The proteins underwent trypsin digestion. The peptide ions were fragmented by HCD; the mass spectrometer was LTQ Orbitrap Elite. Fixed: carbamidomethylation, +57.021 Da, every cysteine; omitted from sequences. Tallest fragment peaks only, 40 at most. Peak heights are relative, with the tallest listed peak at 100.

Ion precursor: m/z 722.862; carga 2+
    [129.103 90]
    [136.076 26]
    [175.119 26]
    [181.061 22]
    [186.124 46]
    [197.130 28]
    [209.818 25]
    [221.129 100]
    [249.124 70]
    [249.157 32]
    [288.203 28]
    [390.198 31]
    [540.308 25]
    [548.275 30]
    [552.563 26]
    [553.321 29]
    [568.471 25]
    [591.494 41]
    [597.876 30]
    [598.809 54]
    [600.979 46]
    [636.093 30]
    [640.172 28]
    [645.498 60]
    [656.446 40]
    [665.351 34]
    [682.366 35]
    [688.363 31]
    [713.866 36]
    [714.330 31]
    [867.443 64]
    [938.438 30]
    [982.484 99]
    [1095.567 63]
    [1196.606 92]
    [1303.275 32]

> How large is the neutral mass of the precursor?
(m/z − 1.00728) × 2 = 1443.709 Da.

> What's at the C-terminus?
Arginine, i.e. R.

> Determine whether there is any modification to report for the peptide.
Nope.

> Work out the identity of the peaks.
175.119 [y1]; 288.203 [y2]; 682.366 [y5]; 867.443 [y7]; 982.484 [y8]; 1095.567 [y9]; 548.275 [y9^2]; 1196.606 [y10]; 598.809 [y10^2]; 249.124 [b2]; 221.129 [a2]; 713.866 [prec-18^2]

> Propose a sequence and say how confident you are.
{"TFTLDGQQHELR": "very strong, 99%"}

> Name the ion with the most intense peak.
m/z 221.129 is assigned as a2, that is, the first 2 residues (TF), charge 1+, minus CO.

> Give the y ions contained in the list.
y1, y2, y5, y7, y8, y9 and y10.